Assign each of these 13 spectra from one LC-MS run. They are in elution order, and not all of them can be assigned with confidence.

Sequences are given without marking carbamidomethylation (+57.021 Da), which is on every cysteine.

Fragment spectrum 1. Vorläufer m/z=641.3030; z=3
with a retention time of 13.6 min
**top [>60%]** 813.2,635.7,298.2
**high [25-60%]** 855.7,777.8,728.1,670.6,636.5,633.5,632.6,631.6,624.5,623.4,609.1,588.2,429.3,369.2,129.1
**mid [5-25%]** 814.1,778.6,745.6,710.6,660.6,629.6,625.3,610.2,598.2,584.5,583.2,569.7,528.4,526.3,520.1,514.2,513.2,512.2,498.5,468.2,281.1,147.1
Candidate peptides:
1) CHAVN(+0.98)GDRHDVGVASQAK (prob. 90%)
Assigned peaks:
  813.2 y16²⁺
  635.7 precursor-H2O³⁺
  298.2 b2
  728.1 y14²⁺
  777.8 y15²⁺
  631.6 b11²⁺
  670.6 y13²⁺
  588.2 y17³⁺
  129.1 y1-H2O
  369.2 b3
  584.5 y11²⁺
  468.2 b4
  147.1 y1
  745.6 b14²⁺
  660.6 b12²⁺ or y7
  583.2 b5

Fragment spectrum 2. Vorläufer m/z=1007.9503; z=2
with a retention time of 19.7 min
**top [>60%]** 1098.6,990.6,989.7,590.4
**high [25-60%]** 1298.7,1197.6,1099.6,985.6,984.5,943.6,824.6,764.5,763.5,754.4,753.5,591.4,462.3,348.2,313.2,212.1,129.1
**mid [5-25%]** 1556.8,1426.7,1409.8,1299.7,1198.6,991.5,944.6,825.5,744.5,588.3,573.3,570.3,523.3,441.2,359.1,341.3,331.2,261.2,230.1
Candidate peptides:
1) ASATQEQTVNCAYGANSNK picked at isotope +1 (prob. 99%)
Assigned peaks:
  590.4 y6
  1098.6 y10
  753.5 y7
  462.3 y4
  1099.6 y10+i
  824.6 y8
  212.1 b3-H2O
  591.4 y6+i
  1197.6 y11
  754.4 y7+i
  1298.7 y12
  348.2 y3
  984.5 y9
  313.2 b4-H2O
  1299.7 y12+i
  230.1 b3
  1409.8 y13-NH3
  331.2 b4
  261.2 y2
  1426.7 y13
  825.5 y8+i
  570.3 b6-H2O
  573.3 y6-NH3
  1198.6 y11+i
  441.2 b5-H2O
  588.3 b6

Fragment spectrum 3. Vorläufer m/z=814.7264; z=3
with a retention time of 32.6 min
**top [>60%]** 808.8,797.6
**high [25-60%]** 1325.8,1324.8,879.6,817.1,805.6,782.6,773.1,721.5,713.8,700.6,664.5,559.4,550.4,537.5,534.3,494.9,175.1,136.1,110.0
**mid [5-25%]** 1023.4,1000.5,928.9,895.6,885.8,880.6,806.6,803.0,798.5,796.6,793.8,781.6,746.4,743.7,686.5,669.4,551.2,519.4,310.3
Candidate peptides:
1) RVYDHAHHTPLNPDDSYLYK picked at isotope +1 (prob. 90%)
Assigned peaks:
  808.8 precursor-H2O³⁺
  1324.8 y11
  559.4 b9²⁺
  879.6 b7
  721.5 b12²⁺
  1325.8 y11+i
  534.3 b4
  136.1 immonium Y
  713.8 y12²⁺
  664.5 b11²⁺
  773.1 y13-H2O²⁺
  110.0 immonium H
  1000.5 y8
  310.3 y2
  880.6 b7+i
  928.9 b16²⁺

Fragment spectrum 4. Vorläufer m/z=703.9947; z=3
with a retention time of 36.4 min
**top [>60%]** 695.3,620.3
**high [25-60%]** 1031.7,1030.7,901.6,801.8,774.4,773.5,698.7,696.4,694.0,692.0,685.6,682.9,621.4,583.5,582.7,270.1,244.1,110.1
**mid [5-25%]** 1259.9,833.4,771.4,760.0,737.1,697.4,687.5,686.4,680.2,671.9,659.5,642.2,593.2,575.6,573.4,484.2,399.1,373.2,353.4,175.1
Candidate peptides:
1) HSAAN(+0.98)HSQQSDLNVPGFSGR (prob. 35%)
2) HSAANHSQ(+0.98)QSDLNVPGFSGR (prob. 15%)
3) HSAANHSQQ(+0.98)SDLNVPGFSGR (prob. 15%)
Positional isomers that this scan does not fully resolve.
Assigned peaks for the first candidate:
  620.3 y6
  582.7 b11²⁺
  110.1 immonium H
  694.0 y13-H2O²⁺
  621.4 y6+i
  687.5 b13-H2O²⁺
  833.4 y8
  737.1 b14-H2O²⁺
  175.1 y1

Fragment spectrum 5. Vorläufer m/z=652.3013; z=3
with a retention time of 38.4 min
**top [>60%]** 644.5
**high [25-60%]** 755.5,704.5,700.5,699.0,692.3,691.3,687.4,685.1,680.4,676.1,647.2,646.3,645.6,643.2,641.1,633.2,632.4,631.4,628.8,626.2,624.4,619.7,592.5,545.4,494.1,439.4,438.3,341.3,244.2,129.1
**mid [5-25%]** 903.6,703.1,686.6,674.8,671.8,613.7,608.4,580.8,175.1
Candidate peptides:
1) DSDDKAFNAAM(+15.99)QPGTELK picked at isotope +1 (prob. 40%)
Assigned peaks:
  644.5 y6
  646.3 precursor-H2O³⁺
  704.5 b13²⁺
  632.4 b6
  129.1 y1-H2O
  645.6 y6+i
  613.7 y17³⁺
  175.1 a2

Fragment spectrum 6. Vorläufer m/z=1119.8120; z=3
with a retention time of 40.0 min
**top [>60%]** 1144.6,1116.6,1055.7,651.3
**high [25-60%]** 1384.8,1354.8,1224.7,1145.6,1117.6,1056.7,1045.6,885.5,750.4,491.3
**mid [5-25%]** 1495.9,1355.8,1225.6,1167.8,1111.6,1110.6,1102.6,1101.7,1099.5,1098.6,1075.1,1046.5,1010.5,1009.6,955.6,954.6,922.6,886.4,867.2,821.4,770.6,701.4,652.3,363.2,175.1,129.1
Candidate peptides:
1) RSPQTAEDCVPLSCNEQCGGTSTAVCGASEK picked at isotope +1 (prob. 80%)
2) RSPQTAEDCVPLSCN(+0.98)EQCGGTSTAVCGASEK (prob. 15%)
Either deamidation, or the instrument picked a heavier isotope.
Assigned peaks for the first candidate:
  1116.6 a10
  1144.6 b10
  651.3 y6
  885.5 b8
  1145.6 b10+i
  1045.6 b9
  1224.7 y13
  750.4 y7
  1384.8 y14
  1354.8 b12
  491.3 y5
  363.2 y3
  886.4 b8+i
  1110.6 y11
  1009.6 y10
  770.6 b7
  821.4 y8 or y16²⁺
  652.3 y6+i
  1010.5 y10+i
  1167.8 y12
  1046.5 b9+i
  922.6 y9
  1111.6 y11+i
  129.1 a1 or y1-H2O
  1225.6 y13+i
  1355.8 b12+i

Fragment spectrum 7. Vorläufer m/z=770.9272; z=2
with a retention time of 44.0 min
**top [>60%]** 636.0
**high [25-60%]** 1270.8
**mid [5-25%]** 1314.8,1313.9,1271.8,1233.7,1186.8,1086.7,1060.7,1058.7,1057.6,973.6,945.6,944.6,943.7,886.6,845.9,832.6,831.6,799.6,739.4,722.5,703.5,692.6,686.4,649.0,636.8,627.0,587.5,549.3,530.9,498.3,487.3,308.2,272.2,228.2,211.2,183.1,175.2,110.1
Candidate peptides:
1) VQQQIIQQQ(+0.98)LSAR (prob. 55%)
2) VQQQIIQQ(+0.98)QLSAR (prob. 35%)
Positional isomers that this scan does not fully resolve.
Assigned peaks for the first candidate:
  944.6 y8
  831.6 y7
  1313.9 y11
  228.2 b2
  686.4 y6-NH3
  703.5 y6
  1057.6 y9
  175.2 y1
  832.6 y7+i
  211.2 b2-NH3
  1314.8 y11+i
  1058.7 y9+i

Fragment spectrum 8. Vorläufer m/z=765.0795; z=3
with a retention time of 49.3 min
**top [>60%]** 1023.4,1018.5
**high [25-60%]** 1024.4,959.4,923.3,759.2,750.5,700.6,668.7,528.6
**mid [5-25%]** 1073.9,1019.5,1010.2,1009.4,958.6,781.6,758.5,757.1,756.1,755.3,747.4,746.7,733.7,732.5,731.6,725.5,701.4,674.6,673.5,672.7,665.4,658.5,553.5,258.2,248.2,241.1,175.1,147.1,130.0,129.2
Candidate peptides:
1) TRPPTPLETDEQRLPLAETK picked at isotope +1 (prob. 90%)
Assigned peaks:
  1023.4 b18²⁺
  1018.5 y18²⁺
  700.6 y12²⁺
  923.3 b16²⁺
  528.6 y9²⁺
  248.2 y2
  147.1 y1
  130.0 y1-NH3 or b2²⁺
  658.5 y6
  258.2 b2
  1073.9 b19²⁺
  241.1 b2-NH3
  958.6 b17²⁺
  129.2 y1-H2O
  553.5 b5

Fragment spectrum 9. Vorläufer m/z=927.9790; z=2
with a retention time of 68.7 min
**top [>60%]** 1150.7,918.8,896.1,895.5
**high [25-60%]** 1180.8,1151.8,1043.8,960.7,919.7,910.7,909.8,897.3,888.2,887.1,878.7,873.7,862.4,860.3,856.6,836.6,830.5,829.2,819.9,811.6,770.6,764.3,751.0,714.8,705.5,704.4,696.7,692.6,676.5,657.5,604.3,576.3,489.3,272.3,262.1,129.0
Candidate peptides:
1) M(+15.99)QIDGIHNVLIDNIDK picked at isotope +1 (prob. 70%)
Assigned peaks:
  918.8 precursor-H2O²⁺
  830.5 y7
  262.1 y2
  604.3 y5
  811.6 b7
  489.3 y4
  1180.8 y10
  129.0 y1-H2O
  1043.8 y9

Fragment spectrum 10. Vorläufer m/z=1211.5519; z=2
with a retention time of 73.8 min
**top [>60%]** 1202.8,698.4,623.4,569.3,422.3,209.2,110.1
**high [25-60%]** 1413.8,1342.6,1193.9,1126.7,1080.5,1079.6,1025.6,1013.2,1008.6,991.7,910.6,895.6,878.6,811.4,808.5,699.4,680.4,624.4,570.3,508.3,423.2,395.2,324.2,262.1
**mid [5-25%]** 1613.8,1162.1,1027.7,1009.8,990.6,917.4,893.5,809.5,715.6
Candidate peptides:
1) HADALDGQSLASETDVIEFCDK picked at isotope +1 (prob. 99%)
Assigned peaks:
  569.3 y4
  698.4 y5
  623.4 b6
  209.2 b2
  422.3 y3
  324.2 b3
  1079.6 b11
  508.3 b5
  395.2 b4
  910.6 y7
  808.5 b8
  811.4 y6
  680.4 b7
  1008.6 b10
  570.3 y4+i
  1126.7 y9
  1342.6 y11
  1025.6 y8
  699.4 y5+i
  1413.8 y12
  895.6 b9
  624.4 b6+i
  991.7 b19-H2O²⁺ or b10-NH3
  878.6 b9-NH3
  262.1 y2
  893.5 y7-NH3
  1009.8 b10+i
  809.5 b8+i
  990.6 b10-H2O
  1613.8 y14

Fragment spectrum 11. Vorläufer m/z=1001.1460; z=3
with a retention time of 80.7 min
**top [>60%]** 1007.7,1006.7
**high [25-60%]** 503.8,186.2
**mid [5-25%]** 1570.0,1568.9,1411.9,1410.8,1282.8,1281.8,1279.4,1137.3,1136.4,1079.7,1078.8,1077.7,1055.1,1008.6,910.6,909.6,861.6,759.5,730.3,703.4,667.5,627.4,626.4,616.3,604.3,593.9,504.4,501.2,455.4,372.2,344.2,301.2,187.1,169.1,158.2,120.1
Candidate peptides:
1) NADAEDNPYTLEVSAEGFAPPSVGHALTK picked at isotope +1 (prob. 90%)
Assigned peaks:
  1006.7 y10
  1007.7 y10+i
  186.2 b2
  503.8 y10²⁺
  1077.7 y11
  1281.8 y13
  158.2 a2
  1078.8 y11+i
  626.4 y6
  909.6 y9
  1282.8 y13+i
  1136.4 y22²⁺
  372.2 b4
  730.3 b7
  301.2 b3
  120.1 immonium F
  1570.0 y16+i
  501.2 b5
  169.1 b2-NH3
  455.4 y9²⁺
  344.2 a4 or y3-NH3
  910.6 y9+i
  1410.8 y14
  1568.9 y16
  616.3 b6
  1411.9 y14+i
  627.4 y6+i
  667.5 b12²⁺

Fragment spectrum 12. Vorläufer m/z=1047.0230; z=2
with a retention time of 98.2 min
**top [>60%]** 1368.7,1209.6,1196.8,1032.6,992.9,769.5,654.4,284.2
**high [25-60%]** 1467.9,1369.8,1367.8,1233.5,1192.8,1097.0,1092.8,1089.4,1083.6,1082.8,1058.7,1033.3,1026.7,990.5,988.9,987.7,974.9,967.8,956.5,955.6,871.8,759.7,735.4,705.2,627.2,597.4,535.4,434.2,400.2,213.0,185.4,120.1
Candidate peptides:
1) LVALNDVGDLGAWN(+0.98)GYTWK (prob. 99%)
Assigned peaks:
  1368.7 y12
  284.2 b3
  769.5 y6
  654.4 y5
  1196.8 y10
  213.0 b2
  990.5 y18²⁺
  1083.6 y9
  1026.7 y8
  1369.8 y12+i
  597.4 y4
  955.6 y7
  1467.9 y13
  434.2 y3
  185.4 a2

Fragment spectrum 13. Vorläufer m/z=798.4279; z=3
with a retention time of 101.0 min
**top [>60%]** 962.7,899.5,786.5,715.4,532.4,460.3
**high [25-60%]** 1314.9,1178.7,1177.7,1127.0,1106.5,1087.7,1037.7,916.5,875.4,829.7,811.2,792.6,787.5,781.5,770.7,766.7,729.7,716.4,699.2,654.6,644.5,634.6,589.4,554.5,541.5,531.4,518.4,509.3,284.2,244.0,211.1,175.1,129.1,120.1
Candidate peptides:
1) EFSRPLFSAAAQSTLAALAGIDR picked at isotope +1 (prob. 99%)
Assigned peaks:
  786.5 y8
  715.4 y7
  899.5 y9
  460.3 y4
  120.1 immonium F
  787.5 y8+i
  1087.7 y11
  531.4 y5
  589.4 b11²⁺
  644.5 y6
  1177.7 b11
  175.1 y1
  1178.7 b11+i
  518.4 b9²⁺
  875.4 b17²⁺
  1106.5 b10

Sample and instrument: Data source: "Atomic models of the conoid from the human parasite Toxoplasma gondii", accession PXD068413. In terms of species, the sample is from Toxoplasma gondii. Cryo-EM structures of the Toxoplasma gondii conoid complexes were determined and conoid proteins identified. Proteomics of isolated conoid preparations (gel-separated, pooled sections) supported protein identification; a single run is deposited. Enzymatic digestion was performed using trypsin. Instrument: Orbitrap Eclipse. Low-resolution MS/MS; allow 0.5 m/z on fragment masses.